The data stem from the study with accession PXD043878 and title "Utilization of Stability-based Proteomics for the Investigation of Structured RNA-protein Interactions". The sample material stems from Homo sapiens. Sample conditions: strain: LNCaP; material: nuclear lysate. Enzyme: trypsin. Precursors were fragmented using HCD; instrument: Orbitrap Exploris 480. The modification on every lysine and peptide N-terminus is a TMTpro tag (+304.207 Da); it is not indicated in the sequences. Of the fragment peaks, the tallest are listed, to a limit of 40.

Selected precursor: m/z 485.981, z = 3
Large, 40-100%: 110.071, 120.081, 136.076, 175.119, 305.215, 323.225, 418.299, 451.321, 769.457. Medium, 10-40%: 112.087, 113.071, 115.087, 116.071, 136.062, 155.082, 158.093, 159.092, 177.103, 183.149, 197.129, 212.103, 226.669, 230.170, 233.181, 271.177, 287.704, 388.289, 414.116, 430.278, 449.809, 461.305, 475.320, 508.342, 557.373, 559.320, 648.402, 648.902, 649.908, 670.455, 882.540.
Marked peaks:
| m/z | ion |
|---|---|
| 175.119 | y1 |
| 305.215 | cleaved tag |
| 769.457 | y7 |
| 418.299 | b1 |
| 430.278 | y4 |
| 112.087 | imm R-NH3 |
| 557.373 | b2-NH3 |
| 158.093 | y1-NH3 |
| 287.704 | b2 2+ |
| 882.540 | y8 |
| 559.320 | y5 |
| 271.177 | y2-NH3 |
| 670.455 | b3-NH3 |
Suggested sequence: LRLPLEAALR 99%
PTMs: only the fixed ones
Theoretical neutral mass: 1454.9258 Da
Matched intensity: 37%
Source protein: Epiplakin (EPPK1, P58107)
Protein positions: 411-420
Species: Homo sapiens
Residues whose order the peaks leave open: P4-L5, A7-L9